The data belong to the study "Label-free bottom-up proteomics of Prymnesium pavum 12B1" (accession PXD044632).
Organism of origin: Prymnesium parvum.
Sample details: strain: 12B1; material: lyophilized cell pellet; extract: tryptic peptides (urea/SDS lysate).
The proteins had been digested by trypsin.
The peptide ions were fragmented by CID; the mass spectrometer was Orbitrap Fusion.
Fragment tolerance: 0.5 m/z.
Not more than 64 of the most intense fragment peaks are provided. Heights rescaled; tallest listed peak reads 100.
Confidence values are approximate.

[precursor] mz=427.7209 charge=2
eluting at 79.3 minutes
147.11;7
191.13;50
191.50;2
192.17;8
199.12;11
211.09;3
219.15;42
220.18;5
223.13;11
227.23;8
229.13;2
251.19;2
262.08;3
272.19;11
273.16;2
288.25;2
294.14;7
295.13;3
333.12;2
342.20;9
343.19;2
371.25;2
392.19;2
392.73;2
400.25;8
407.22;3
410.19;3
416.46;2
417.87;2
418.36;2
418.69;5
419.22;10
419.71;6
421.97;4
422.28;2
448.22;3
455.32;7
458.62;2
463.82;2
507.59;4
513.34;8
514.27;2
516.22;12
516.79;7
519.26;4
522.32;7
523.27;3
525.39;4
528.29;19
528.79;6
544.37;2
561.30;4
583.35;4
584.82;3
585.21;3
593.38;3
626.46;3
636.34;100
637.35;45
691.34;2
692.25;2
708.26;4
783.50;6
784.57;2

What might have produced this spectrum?
AFNDLFK (near certain)

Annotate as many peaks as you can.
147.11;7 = y1
191.13;50 = a2
191.50;2 = n/a
192.17;8 = n/a
199.12;11 = n/a
211.09;3 = n/a
219.15;42 = b2
220.18;5 = n/a
223.13;11 = n/a
227.23;8 = n/a
229.13;2 = n/a
251.19;2 = n/a
262.08;3 = n/a
272.19;11 = n/a
273.16;2 = n/a
288.25;2 = n/a
294.14;7 = y2
295.13;3 = n/a
333.12;2 = b3
342.20;9 = n/a
343.19;2 = n/a
371.25;2 = n/a
392.19;2 = n/a
392.73;2 = n/a
400.25;8 = n/a
407.22;3 = y3
410.19;3 = n/a
416.46;2 = n/a
417.87;2 = n/a
418.36;2 = n/a
418.69;5 = n/a
419.22;10 = n/a
419.71;6 = n/a
421.97;4 = n/a
422.28;2 = n/a
448.22;3 = b4
455.32;7 = n/a
458.62;2 = n/a
463.82;2 = n/a
507.59;4 = n/a
513.34;8 = n/a
514.27;2 = n/a
516.22;12 = n/a
516.79;7 = n/a
519.26;4 = n/a
522.32;7 = y4
523.27;3 = y4 13C
525.39;4 = n/a
528.29;19 = n/a
528.79;6 = n/a
544.37;2 = n/a
561.30;4 = b5
583.35;4 = n/a
584.82;3 = n/a
585.21;3 = n/a
593.38;3 = n/a
626.46;3 = n/a
636.34;100 = y5
637.35;45 = y5 13C
691.34;2 = b6-NH3
692.25;2 = n/a
708.26;4 = b6
783.50;6 = y6
784.57;2 = y6 13C